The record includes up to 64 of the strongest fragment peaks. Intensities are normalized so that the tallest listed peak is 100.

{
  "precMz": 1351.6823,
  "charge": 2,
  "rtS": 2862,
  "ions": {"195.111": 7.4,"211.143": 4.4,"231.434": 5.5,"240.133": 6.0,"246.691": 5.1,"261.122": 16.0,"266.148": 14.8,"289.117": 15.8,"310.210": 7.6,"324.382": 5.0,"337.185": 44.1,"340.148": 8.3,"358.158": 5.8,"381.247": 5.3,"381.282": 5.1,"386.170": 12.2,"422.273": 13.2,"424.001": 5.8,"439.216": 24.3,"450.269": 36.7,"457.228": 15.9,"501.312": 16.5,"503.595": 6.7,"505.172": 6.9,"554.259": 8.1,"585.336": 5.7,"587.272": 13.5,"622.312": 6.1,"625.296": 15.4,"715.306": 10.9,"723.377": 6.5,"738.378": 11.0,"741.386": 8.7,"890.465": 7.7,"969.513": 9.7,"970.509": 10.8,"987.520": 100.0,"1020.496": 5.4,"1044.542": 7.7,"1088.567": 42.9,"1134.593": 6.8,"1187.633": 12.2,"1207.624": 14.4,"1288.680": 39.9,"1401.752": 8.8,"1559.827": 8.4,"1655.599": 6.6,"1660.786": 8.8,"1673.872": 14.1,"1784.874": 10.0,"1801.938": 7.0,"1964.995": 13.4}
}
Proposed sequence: (+26)-DFPPAAIYQNGTITVTPPYEGAVVR (highly likely, 85%)
Calculated mass: 2701.3752 Da
Mass error: -9.3 ppm
Intensity explained: 69%
Bonds covered: 15 of 24
Protein: beta-N-acetylhexosaminidase (Fjoh_4808, A5FAG5)
Location: 525-549
Observed mass: 2701.350 Da
Assigned peaks: y5 = 501.312, y8 = 890.465, y9 = 987.520, y10 = 1088.567, y11 = 1187.633, y12 = 1288.680, y13 = 1401.752, y15 = 1559.827, y16 = 1673.872, y17 = 1801.938, y18 = 1964.995, y23^2+ = 1207.624, b2 = 289.117, b3 = 386.170, b5 = 554.259, b6 = 625.296, b7 = 738.378, y9-18 = 969.513, a2 = 261.122, int. PP = 195.111, int. PAA = 240.133, int. PPA = 266.148, int. PPAA = 337.185, int. PPAAI = 450.269, y9-18 13C = 970.509

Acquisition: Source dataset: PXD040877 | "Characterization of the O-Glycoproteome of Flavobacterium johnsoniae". The sample is from Flavobacterium johnsoniae UW101. Experimental condition: strain: UW101; material: soluble fraction; extract: SDS-PAGE gel bands, trypsin digest. The enzyme used for digestion was trypsin. Note that the instrument was Orbitrap Fusion Lumos.